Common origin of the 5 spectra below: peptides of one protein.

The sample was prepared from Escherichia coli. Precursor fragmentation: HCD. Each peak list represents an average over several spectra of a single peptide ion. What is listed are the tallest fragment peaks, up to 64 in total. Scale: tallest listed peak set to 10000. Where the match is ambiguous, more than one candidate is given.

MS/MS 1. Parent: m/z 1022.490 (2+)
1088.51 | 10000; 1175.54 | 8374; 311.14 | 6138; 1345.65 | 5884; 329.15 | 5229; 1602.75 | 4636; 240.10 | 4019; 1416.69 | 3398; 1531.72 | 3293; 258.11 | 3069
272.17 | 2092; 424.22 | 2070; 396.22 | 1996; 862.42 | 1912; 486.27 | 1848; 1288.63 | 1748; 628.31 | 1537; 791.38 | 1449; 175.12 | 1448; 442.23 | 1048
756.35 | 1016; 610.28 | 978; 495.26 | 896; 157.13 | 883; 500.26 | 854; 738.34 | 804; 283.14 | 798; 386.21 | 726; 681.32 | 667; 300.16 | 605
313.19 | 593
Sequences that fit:
* EQAIADAGLSPEAYQNNPR (0.99)
Fragment annotation: 175.12 [y1] | 272.17 [y2] | 386.21 [y3] | 500.26 [y4] | 791.38 [y6] | 862.42 [y7] | 1088.51 [y9] | 1175.54 [y10] | 1288.63 [y11] | 1345.65 [y12] | 1531.72 [y14] | 1602.75 [y15] | 258.11 [b2] | 329.15 [b3] | 442.23 [b4] | 756.35 [b8] | 240.10 [b2-H2O] | 311.14 [b3-H2O] | 424.22 [b4-H2O] | 495.26 [b5-H2O] | 610.28 [b6-H2O] | 681.32 [b7-H2O] | 738.34 [b8-H2O] | 300.16 [IAD internal] | 313.19 [QAI internal]

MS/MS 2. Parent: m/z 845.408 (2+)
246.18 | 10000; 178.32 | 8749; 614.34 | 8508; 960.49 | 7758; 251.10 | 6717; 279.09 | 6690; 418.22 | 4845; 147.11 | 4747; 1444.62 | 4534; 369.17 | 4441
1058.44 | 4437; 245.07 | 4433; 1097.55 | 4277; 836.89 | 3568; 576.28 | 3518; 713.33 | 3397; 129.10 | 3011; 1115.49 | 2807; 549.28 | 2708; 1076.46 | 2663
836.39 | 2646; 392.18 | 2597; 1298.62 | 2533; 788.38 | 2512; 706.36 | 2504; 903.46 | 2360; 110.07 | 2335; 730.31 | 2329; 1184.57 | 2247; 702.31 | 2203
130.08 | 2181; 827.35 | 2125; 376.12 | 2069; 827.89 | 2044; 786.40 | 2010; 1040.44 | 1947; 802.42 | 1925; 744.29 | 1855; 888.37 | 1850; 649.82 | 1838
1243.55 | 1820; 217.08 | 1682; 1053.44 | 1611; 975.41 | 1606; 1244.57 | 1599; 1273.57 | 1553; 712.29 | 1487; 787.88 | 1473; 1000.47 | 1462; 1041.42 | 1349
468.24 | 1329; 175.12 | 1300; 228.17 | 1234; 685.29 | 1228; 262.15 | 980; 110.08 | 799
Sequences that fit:
* DYLNSHGTSTPVGDVK (0.99)
Fragment annotation: 147.11 [y1] | 246.18 [y2] | 418.22 [y4] | 614.34 [y6] | 802.42 [y8] | 903.46 [y9] | 960.49 [y10] | 1097.55 [y11] | 549.28 [y11++] | 1184.57 [y12] | 1298.62 [y13] | 649.82 [y13++] | 706.36 [y14++] | 787.88 [y15++] | 279.09 [b2] | 392.18 [b3] | 730.31 [b6] | 888.37 [b8] | 975.41 [b9] | 1076.46 [b10] | 1444.62 [b14] | 129.10 [y1-H2O] | 130.08 [y1-NH3] | 228.17 [y2-H2O] | 712.29 [b6-H2O] | 1058.44 [b10-H2O] | 251.10 [a2] | 702.31 [a6] | 836.39 [precursor-H2O++] | 836.89 [precursor-NH3++] | 369.17 [PVGD internal] | 468.24 [PVGDV internal] | 110.07 [imm. H] | 788.38 [y15++ isotope]

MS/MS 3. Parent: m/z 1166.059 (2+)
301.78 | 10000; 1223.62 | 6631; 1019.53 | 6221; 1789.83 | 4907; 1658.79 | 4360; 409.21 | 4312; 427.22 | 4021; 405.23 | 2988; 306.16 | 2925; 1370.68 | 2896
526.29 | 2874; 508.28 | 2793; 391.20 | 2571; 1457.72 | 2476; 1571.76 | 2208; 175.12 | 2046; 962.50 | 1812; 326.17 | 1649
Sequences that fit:
* E[Glu->pyro-Glu]LTTVM[Oxidation]SNSFGFGGTNATLVMR (0.99)
Fragment annotation: 175.12 [y1] | 306.16 [y2] | 405.23 [y3] | 962.50 [y9] | 1019.53 [y10] | 1223.62 [y12] | 1370.68 [y13] | 1457.72 [y14] | 1571.76 [y15] | 1658.79 [y16] | 326.17 [b3] | 427.22 [b4] | 526.29 [b5] | 409.21 [b4-H2O] | 508.28 [b5-H2O]

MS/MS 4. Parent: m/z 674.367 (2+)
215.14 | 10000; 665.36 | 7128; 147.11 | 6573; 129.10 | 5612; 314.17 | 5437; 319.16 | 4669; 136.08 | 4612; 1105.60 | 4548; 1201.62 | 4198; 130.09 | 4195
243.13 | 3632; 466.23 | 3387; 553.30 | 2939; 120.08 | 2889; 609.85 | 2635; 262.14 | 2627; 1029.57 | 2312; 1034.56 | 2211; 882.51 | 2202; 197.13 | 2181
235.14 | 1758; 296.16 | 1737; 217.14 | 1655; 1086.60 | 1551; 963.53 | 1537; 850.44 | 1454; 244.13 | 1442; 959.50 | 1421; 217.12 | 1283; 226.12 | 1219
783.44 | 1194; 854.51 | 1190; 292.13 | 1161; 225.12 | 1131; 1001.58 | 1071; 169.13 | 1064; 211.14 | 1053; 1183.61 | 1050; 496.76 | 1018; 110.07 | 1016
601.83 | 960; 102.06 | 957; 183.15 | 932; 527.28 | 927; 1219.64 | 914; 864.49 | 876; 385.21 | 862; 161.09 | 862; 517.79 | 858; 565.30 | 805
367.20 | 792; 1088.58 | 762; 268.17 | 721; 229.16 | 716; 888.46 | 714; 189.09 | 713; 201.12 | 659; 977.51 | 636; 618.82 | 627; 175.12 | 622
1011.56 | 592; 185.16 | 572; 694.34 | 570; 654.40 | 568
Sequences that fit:
* ELAAIREVFGDK (0.99)
Fragment annotation: 147.11 [y1] | 262.14 [y2] | 319.16 [y3] | 466.23 [y4] | 565.30 [y5] | 694.34 [y6] | 850.44 [y7] | 963.53 [y8] | 1034.56 [y9] | 517.79 [y9++] | 1105.60 [y10] | 553.30 [y10++] | 609.85 [y11++] | 243.13 [b2] | 314.17 [b3] | 385.21 [b4] | 654.40 [b6] | 783.44 [b7] | 882.51 [b8] | 1029.57 [b9] | 1086.60 [b10] | 1201.62 [b11] | 129.10 [y1-H2O] | 130.09 [y1-NH3] | 244.13 [y2-H2O] | 1088.58 [y10-NH3] | 225.12 [b2-H2O] | 296.16 [b3-H2O] | 367.20 [b4-H2O] | 864.49 [b8-H2O] | 1011.56 [b9-H2O] | 1183.61 [b11-H2O] | 102.06 [a1] | 215.14 [a2] | 854.51 [a8] | 1001.58 [a9] | 665.36 [precursor-H2O++] | 120.08 [imm. F]

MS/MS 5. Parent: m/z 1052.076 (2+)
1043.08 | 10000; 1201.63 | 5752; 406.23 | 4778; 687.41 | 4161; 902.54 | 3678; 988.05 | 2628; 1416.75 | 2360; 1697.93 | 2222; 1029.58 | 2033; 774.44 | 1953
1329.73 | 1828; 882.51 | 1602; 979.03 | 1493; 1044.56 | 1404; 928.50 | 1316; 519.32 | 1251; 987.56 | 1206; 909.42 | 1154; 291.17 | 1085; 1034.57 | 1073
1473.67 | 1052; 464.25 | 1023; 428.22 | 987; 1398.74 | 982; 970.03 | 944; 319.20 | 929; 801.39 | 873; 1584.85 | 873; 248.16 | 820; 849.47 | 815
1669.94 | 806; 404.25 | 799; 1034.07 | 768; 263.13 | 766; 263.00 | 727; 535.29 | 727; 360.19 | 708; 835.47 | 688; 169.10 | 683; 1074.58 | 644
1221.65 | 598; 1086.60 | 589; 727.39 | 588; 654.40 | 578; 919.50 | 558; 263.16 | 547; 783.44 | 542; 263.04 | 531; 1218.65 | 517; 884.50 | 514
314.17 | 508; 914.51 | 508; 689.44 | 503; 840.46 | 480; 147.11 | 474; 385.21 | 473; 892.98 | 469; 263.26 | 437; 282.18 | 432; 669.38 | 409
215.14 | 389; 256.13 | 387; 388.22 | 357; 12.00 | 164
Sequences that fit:
* ELAAIREVFGDKSPAISATK (0.99)
Fragment annotation: 147.11 [y1] | 248.16 [y2] | 319.20 [y3] | 406.23 [y4] | 519.32 [y5] | 687.41 [y7] | 774.44 [y8] | 902.54 [y9] | 1074.58 [y11] | 1221.65 [y12] | 987.56 [y19++] | 314.17 [b3] | 385.21 [b4] | 654.40 [b6] | 783.44 [b7] | 882.51 [b8] | 1029.58 [b9] | 1086.60 [b10] | 1201.63 [b11] | 1329.73 [b12] | 1416.75 [b13] | 1584.85 [b15] | 1697.93 [b16] | 849.47 [b16++] | 892.98 [b17++] | 928.50 [b18++] | 979.03 [b19++] | 388.22 [y4-H2O] | 535.29 [b10-NH3++] | 1398.74 [b13-H2O] | 840.46 [b16-H2O++] | 919.50 [b18-H2O++] | 970.03 [b19-H2O++] | 215.14 [a2] | 1669.94 [a16] | 1043.08 [precursor-H2O++] | 169.10 [PA internal] | 256.13 [SPA internal] | 282.18 [PAI internal] | 428.22 [DKSP internal] | 988.05 [y19++ isotope]

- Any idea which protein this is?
  3-oxoacyl-[acyl-carrier-protein] synthase 1 (fabB, P0A953).

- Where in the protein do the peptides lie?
  EQAIADAGLSPEAYQNNPR (80-98), DYLNSHGTSTPVGDVK (293-308), ELAAIREVFGDK (309-320), ELAAIREVFGDKSPAISATK (309-328), ELTTVMSNSFGFGGTNATLVMR (381-402).

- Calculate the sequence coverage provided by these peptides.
  A total of 77 of 406 residues (19%).